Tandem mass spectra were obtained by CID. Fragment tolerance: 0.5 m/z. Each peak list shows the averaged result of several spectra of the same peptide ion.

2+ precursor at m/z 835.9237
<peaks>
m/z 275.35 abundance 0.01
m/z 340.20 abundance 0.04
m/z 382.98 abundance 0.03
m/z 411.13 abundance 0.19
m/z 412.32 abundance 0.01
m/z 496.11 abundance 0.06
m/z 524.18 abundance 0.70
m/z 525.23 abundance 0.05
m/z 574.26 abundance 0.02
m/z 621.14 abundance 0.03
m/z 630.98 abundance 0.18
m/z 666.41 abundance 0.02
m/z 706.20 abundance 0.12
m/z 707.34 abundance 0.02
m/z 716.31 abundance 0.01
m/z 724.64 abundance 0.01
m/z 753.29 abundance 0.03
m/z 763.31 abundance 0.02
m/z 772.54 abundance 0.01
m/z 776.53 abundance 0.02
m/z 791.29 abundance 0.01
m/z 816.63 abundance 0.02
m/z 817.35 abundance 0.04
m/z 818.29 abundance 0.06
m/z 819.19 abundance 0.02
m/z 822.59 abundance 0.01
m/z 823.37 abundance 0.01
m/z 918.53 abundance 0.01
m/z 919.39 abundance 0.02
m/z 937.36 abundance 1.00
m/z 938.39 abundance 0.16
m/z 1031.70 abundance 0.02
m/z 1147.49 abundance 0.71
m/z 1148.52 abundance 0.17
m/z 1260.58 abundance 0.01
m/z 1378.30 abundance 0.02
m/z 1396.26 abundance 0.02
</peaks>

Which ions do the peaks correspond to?
mz,ion
340.20,b3
382.98,a4
411.13,b4
412.32,b4 M+1
496.11,a5
524.18,b5
574.26,y10++
621.14,b6
630.98,y11++
716.31,b7-H2O
753.29,y6
919.39,y8-H2O
937.36,y8
938.39,y8 M+1
1147.49,y10
1148.52,y10 M+1

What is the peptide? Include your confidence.
* Q(pyro)LDALPIPSS(ph)PTLQK (very likely, 85%)
* Q(pyro)LDALPIPSSPT(ph)LQK (long shot, 10%)
The doubt is over which residue is modified.